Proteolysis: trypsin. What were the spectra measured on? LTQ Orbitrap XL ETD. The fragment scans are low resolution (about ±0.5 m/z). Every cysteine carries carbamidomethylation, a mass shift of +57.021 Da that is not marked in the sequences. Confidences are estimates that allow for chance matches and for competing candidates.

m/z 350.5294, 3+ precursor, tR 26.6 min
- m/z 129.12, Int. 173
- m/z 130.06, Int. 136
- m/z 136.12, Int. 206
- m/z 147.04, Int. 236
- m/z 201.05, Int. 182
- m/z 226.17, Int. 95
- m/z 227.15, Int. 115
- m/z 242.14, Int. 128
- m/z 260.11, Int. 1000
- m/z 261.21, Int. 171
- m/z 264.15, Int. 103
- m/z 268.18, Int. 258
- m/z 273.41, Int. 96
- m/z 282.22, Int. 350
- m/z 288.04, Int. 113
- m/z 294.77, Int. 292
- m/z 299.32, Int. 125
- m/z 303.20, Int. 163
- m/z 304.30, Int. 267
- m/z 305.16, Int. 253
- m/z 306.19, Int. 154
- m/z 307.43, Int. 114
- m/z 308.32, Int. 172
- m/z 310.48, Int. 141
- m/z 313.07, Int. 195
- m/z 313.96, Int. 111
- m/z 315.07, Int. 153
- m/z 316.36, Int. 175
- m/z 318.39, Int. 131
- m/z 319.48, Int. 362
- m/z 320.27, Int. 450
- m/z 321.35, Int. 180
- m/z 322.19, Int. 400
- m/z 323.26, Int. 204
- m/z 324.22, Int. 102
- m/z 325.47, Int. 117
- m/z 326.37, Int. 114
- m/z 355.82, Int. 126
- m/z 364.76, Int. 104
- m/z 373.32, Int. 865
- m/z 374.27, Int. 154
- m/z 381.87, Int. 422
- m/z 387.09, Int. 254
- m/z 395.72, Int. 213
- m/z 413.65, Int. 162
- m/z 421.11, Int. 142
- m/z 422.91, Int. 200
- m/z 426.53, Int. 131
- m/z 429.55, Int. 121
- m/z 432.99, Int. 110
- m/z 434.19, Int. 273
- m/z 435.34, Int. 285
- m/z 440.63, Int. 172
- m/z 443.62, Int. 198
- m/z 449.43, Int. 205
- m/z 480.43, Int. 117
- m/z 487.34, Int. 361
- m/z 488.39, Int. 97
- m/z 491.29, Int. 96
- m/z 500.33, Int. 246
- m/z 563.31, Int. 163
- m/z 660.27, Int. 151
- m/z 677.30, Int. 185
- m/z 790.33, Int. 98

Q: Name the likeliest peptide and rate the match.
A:
* YRNENIIK (confidence 99%)

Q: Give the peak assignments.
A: 147.04 y1 | 260.11 y2 | 373.32 y3 | 487.34 y4 | 320.27 b2 | 434.19 b3 | 563.31 b4 | 282.22 b4(2+) | 677.30 b5 | 790.33 b6 | 395.72 b6(2+) | 129.12 y1-H2O | 242.14 y2-H2O | 303.20 b2-NH3 | 136.12 immonium Y | 374.27 y3 isotope | 488.39 y4 isotope

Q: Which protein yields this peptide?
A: Exon junction complex core component (Mago, Q5EFD2), residues 59 to 66.

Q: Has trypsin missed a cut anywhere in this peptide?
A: missed=1; after R2.

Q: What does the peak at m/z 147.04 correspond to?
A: m/z 147.04 is identified as y1, representing the last residue (K), charge 1+.